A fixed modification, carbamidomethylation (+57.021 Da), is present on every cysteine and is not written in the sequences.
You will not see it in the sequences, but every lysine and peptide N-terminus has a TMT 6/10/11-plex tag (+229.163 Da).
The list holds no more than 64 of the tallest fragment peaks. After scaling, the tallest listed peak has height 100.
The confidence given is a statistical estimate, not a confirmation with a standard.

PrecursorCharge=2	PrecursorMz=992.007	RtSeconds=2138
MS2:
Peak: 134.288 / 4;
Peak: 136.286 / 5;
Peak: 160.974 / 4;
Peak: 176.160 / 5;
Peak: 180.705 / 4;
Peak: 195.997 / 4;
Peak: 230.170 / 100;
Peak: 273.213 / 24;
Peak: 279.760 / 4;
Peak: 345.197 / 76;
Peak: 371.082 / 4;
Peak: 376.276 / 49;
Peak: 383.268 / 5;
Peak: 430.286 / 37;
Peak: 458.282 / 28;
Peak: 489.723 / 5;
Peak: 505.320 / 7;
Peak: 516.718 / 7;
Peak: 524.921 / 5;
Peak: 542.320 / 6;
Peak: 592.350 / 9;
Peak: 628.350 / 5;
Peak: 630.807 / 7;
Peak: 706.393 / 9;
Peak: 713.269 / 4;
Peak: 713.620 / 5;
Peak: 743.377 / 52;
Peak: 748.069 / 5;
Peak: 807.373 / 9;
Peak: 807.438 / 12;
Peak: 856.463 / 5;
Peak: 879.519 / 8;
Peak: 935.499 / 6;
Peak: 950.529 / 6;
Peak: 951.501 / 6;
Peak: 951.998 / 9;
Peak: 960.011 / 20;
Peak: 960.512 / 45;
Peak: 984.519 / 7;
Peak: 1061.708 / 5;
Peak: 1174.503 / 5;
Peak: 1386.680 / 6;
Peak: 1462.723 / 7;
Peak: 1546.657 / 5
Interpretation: DIM(+15.99)SDLQQTNSEK
P(correct): 0.99
Mods: oxidation on M3
Molecular formula: C76[13C]8H141N19[15N]2O31S
Intensity explained: 74%
Cleavages seen: 9 of 12
Peaks accounted for:
376.28,y1
505.32,y2
592.35,y3
706.39,y4
807.44,y5
935.50,y6
345.20,b1
458.28,b2
807.37,b5
628.35,b4-CH4SO
743.38,b5-CH4SO
856.46,b6-CH4SO
984.52,b7-CH4SO
430.29,a2
960.01,precursor-CH4SO 2+
230.17,tag ion
960.51,precursor-CH4SO 2+ 13C

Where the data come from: The origin of the sample is Mus musculus. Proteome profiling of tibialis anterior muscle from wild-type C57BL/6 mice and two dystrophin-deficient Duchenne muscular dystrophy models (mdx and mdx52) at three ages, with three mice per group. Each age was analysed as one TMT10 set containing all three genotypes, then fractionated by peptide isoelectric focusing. Experimental condition: strain: C57BL/6 background; material: tibialis anterior muscle; health: mixed: healthy and Duchenne muscular dystrophy models; multiplexed genotypes: wild type, mdx, mdx52 (3 mice each); fraction: IEF fraction 15. Proteolytic enzyme: trypsin. The mass spectrometer used was Q Exactive, with HCD as the fragmentation method.